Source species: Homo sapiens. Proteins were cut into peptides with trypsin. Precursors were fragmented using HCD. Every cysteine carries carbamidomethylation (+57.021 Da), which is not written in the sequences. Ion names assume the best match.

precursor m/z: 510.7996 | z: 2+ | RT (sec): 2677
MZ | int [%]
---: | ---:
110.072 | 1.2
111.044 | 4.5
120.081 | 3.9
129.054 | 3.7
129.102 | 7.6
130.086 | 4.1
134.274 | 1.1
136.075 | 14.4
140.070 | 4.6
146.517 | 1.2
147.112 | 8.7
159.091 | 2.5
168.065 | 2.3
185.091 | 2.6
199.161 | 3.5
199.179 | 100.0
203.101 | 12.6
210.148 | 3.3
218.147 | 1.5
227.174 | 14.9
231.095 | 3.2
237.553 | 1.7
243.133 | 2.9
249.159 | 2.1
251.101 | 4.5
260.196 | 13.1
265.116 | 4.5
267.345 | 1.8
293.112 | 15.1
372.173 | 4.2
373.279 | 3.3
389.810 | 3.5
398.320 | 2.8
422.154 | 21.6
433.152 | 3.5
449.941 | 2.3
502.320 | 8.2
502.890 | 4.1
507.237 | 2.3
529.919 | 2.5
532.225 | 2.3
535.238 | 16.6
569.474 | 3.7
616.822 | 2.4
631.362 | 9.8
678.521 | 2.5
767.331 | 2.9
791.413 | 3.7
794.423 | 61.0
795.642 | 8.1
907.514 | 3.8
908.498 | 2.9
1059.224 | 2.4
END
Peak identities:
m/z 147.11: y1
m/z 260.20: y2
m/z 373.28: y3
m/z 502.32: y4
m/z 631.36: y5
m/z 794.42: y6
m/z 907.51: y7
m/z 227.17: b2
m/z 129.10: y1-18
m/z 130.09: y1-17
m/z 199.18: a2
m/z 243.13: EL internal
m/z 265.12: YE-28 internal
m/z 293.11: YE internal
m/z 372.17: EEL internal
m/z 422.15: YEE internal
m/z 535.24: IYEE internal
m/z 136.08: Y immonium
Plausible peptides:
1. LIYEELIK (0.99)
PTMs: none | Chemical formula: C49H81N9O14 | Calculated monoisotopic mass: 1019.5903 Da | Error: -5.5 ppm | Bonds covered: 7 of 7 | Protein: Coiled-coil domain-containing protein 112 (CCDC112, Q8NEF3) | Protein's organism: Homo sapiens | Order not shown by the fragments: none